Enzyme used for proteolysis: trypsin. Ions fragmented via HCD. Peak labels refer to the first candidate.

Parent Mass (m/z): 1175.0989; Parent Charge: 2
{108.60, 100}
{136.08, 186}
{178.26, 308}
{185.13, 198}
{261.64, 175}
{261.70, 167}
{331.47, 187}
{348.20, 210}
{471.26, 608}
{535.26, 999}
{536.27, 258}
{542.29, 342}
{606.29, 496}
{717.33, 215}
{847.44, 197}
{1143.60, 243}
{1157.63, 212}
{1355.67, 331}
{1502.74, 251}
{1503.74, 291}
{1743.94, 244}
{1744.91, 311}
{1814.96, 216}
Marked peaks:
mz,ion
535.26,y5
606.29,y6
847.44,y8
185.13,b2
348.20,b3
1355.67,b12
1502.74,b13
1743.94,b15
1814.96,b16
471.26,y5-CH4SO
542.29,y6-CH4SO
717.33,y7-NH3
1157.63,y11-CH4SO
136.08,imm(Y)
1503.74,b13 isotope
Peptide call: AIYIDQSHSLNLFLQAPSM(ox)GK
Certainty: highly likely
Modifications: oxidation on M19
Elemental formula: C105H165N27O32S
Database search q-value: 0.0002
Precursor neutral mass: 2348.183 Da